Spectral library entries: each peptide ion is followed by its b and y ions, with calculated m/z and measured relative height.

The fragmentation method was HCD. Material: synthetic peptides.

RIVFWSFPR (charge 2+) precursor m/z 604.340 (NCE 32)
175.119 (57) (y(1))
270.192 (8) (b(2))
272.172 (41) (y(2))
369.261 (11) (b(3))
419.240 (12) (y(3))
506.272 (18) (y(4))
516.329 (13) (b(4))
692.352 (23) (y(5))
702.409 (13) (b(5))
789.441 (50) (b(6))
839.420 (34) (y(6))
936.509 (100) (b(7))
938.488 (59) (y(7))
1033.562 (17) (b(8))
1051.572 (86) (y(8))

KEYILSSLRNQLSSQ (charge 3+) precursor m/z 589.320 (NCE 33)
147.076 (100) (y(1))
234.108 (45) (y(2))
258.145 (7) (b(2))
321.140 (7) (y(3))
324.192 (1) (b(5)^2+)
421.208 (5) (b(3))
434.225 (2) (y(4))
534.292 (14) (b(4))
545.816 (4) (b(9)^2+)
562.283 (1) (y(5))
602.838 (6) (b(10)^2+)
647.376 (7) (b(5))
666.867 (34) (b(11)^2+)
723.409 (16) (b(12)^2+)
734.408 (2) (b(6))
766.925 (10) (b(13)^2+)
810.441 (4) (b(14)^2+)
945.511 (1) (y(8))
1204.668 (1) (b(10))

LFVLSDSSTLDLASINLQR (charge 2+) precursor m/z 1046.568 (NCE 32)
175.119 (100) (y(1))
261.160 (64) (b(2))
360.228 (47) (b(3))
530.305 (17) (y(4))
730.421 (17) (y(6))
914.542 (22) (y(8))
1029.569 (23) (y(9))
1142.653 (26) (y(10))
1243.700 (17) (y(11))
1417.765 (30) (y(13))
1532.792 (24) (y(14))
1619.823 (46) (y(15))

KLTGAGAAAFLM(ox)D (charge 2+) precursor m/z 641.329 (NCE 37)
134.045 (2) (y(1))
242.186 (6) (b(2))
281.080 (100) (y(2))
335.698 (5) (b(8)^2+)
343.234 (5) (b(3))
371.216 (6) (b(9)^2+)
394.164 (16) (y(3))
400.255 (1) (b(4))
444.751 (1) (b(10)^2+)
471.293 (5) (b(5))
541.233 (1) (y(4))
599.351 (8) (b(7))
612.270 (1) (y(5))
670.388 (16) (b(8))
741.425 (39) (b(9))
888.494 (35) (b(10))
1001.578 (8) (b(11))

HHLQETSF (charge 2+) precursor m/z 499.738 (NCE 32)
166.086 (100) (y(1))
253.118 (71) (y(2))
258.638 (21) (b(4)^2+)
275.125 (67) (b(2))
323.159 (24) (b(5)^2+)
354.166 (4) (y(3))
373.683 (13) (b(6)^2+)
388.209 (26) (b(3))
417.199 (3) (b(7)^2+)
516.268 (37) (b(4))
611.267 (1) (y(5))
645.310 (43) (b(5))
746.358 (18) (b(6))
833.390 (15) (b(7))

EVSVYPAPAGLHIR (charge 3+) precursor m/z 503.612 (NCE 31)
175.119 (11) (y(1))
229.118 (11) (b(2))
288.203 (3) (y(2))
316.150 (5) (b(3))
333.706 (3) (y(6)^2+)
382.232 (100) (y(7)^2+)
415.219 (2) (b(4))
417.751 (19) (y(8)^2+)
425.262 (5) (y(3))
466.277 (42) (y(9)^2+)
547.809 (33) (y(10)^2+)
578.282 (3) (b(5))
595.367 (16) (y(5))
666.405 (17) (y(6))
763.457 (85) (y(7))
834.494 (24) (y(8))
843.425 (2) (b(8))
931.547 (31) (y(9))
1094.611 (2) (y(10))

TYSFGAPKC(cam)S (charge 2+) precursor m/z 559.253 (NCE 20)
265.118 (60) (b(2))
266.081 (6) (y(2))
352.150 (18) (b(3))
383.681 (1) (y(7)^2+)
394.175 (2) (y(3))
427.197 (9) (y(8)^2+)
491.228 (43) (y(4))
499.219 (3) (b(4))
506.731 (8) (b(9)^2+)
508.729 (5) (y(9)^2+)
556.240 (3) (b(5))
562.265 (9) (y(5))
619.287 (44) (y(6))
627.277 (9) (b(6))
766.355 (25) (y(7))
852.425 (2) (b(8))
853.387 (100) (y(8))
1012.456 (1) (b(9))
1016.451 (1) (y(9))

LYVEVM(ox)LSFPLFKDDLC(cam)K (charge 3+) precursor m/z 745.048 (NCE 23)
147.113 (4) (y(1))
277.155 (100) (b(2))
376.223 (22) (b(3))
505.266 (15) (b(4))
568.294 (12) (y(9)^2+)
604.334 (9) (b(5))
641.829 (3) (y(10)^2+)
685.345 (13) (y(11)^2+)
741.887 (8) (y(12)^2+)
751.370 (4) (b(6))
778.376 (14) (y(6))
815.404 (29) (y(13)^2+)
864.454 (7) (b(7))
864.939 (33) (y(14)^2+)
929.460 (57) (y(15)^2+)
951.486 (3) (b(8))
978.994 (95) (y(16)^2+)
1060.526 (10) (y(17)^2+)
1135.582 (8) (y(9))

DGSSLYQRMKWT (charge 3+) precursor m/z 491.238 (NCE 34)
120.066 (66) (y(1))
173.056 (80) (b(2))
260.088 (19) (b(3))
306.145 (53) (y(2))
361.194 (4) (y(5)^2+)
425.224 (21) (y(6)^2+)
434.240 (11) (y(3))
506.755 (100) (y(7)^2+)
563.297 (47) (y(8)^2+)
565.280 (4) (y(4))
606.813 (41) (y(9)^2+)
650.329 (20) (y(10)^2+)
678.840 (5) (y(11)^2+)
721.381 (9) (y(5))
849.440 (16) (y(6))
1012.503 (23) (y(7))
1125.587 (3) (y(8))

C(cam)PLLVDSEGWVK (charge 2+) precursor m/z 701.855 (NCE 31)
147.113 (12) (y(1))
246.181 (13) (y(2))
258.091 (16) (b(2))
371.175 (100) (b(3))
432.261 (5) (y(3))
484.259 (24) (b(4))
489.282 (16) (y(4))
583.327 (6) (b(5))
618.325 (4) (y(5))
621.840 (13) (y(11)^2+)
698.354 (4) (b(6))
705.357 (23) (y(6))
785.386 (1) (b(7))
820.384 (43) (y(7))
914.429 (1) (b(8))
919.452 (82) (y(8))
971.450 (6) (b(9))
1032.536 (49) (y(9))
1145.620 (23) (y(10))
1157.530 (1) (b(10))
1242.673 (5) (y(11))

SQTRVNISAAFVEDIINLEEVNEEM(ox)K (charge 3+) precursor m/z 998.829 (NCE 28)
147.113 (8) (y(1))
216.098 (6) (b(2))
294.148 (23) (y(2))
423.191 (21) (y(3))
443.741 (3) (b(8)^2+)
473.247 (5) (b(4))
479.259 (16) (b(9)^2+)
514.778 (68) (b(10)^2+)
552.233 (25) (y(4))
572.315 (9) (b(5))
588.312 (73) (b(11)^2+)
625.782 (2) (y(10)^2+)
637.846 (50) (b(12)^2+)
666.276 (74) (y(5))
682.324 (3) (y(11)^2+)
686.358 (14) (b(6))
702.367 (19) (b(13)^2+)
759.881 (100) (b(14)^2+)
765.345 (33) (y(6))
799.442 (43) (b(7))
816.423 (27) (b(15)^2+)
872.965 (11) (b(16)^2+)
886.474 (16) (b(8))
894.387 (47) (y(7))
929.987 (10) (b(17)^2+)
957.511 (31) (b(9))
986.529 (34) (b(18)^2+)
1023.430 (79) (y(8))
1028.548 (79) (b(10))
1136.514 (35) (y(9))
1175.617 (47) (b(11))
1250.557 (82) (y(10))
1274.685 (23) (b(12))
1286.648 (4) (b(23)^2+)
1363.641 (55) (y(11))
1403.728 (10) (b(13))
1476.725 (6) (y(12))
1518.755 (24) (b(14))
1591.752 (8) (y(13))
1631.839 (15) (b(15))
1720.795 (6) (y(14))
1744.923 (6) (b(16))

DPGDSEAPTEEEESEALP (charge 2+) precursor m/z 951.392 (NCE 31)
116.071 (42) (y(1))
229.155 (17) (y(2))
270.108 (12) (b(3))
385.135 (10) (b(4))
601.210 (22) (b(6))
672.247 (100) (b(7))
870.348 (16) (b(9))
999.390 (40) (b(10))
1128.433 (51) (b(11))
1257.475 (28) (b(12))
1386.518 (19) (b(13))

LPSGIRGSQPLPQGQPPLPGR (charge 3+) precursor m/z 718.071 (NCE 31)
175.119 (2) (y(1))
211.144 (11) (b(2))
232.140 (1) (y(2))
270.169 (2) (y(5)^2+)
298.176 (1) (b(3))
318.695 (22) (y(6)^2+)
329.193 (15) (y(3))
355.198 (2) (b(4))
448.751 (33) (b(9)^2+)
475.264 (2) (y(9)^2+)
497.277 (33) (b(10)^2+)
523.791 (38) (y(10)^2+)
539.330 (13) (y(5))
553.819 (13) (b(11)^2+)
602.346 (2) (b(12)^2+)
628.859 (1) (y(12)^2+)
636.383 (70) (y(6))
666.375 (3) (b(13)^2+)
694.886 (2) (b(14)^2+)
758.915 (4) (b(15)^2+)
764.441 (4) (y(7))
768.436 (2) (b(8))
821.463 (24) (y(8))
896.495 (46) (b(9))
949.521 (9) (y(9))
971.534 (8) (y(19)^2+)
993.548 (7) (b(10))
1020.061 (5) (y(20)^2+)
1046.574 (100) (y(10))
1106.632 (47) (b(11))
1159.658 (2) (y(11))
1331.743 (2) (b(13))
1388.765 (2) (b(14))
1516.823 (5) (b(15))

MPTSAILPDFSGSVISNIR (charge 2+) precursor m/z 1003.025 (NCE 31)
175.119 (5) (y(1))
229.101 (2) (b(2))
288.203 (2) (y(2))
330.148 (6) (b(3))
402.246 (1) (y(3))
417.180 (3) (b(4))
488.217 (16) (b(5))
601.301 (20) (b(6))
602.362 (1) (y(5))
646.336 (3) (y(12)^2+)
701.430 (1) (y(6))
702.878 (2) (y(13)^2+)
714.385 (7) (b(7))
788.462 (1) (y(7))
845.484 (4) (y(8))
932.516 (5) (y(9))
1079.584 (16) (y(10))
1194.611 (5) (y(11))
1291.664 (100) (y(12))
1404.748 (30) (y(13))
1517.832 (12) (y(14))
1588.869 (4) (y(15))
1675.901 (3) (y(16))
1776.949 (3) (y(17))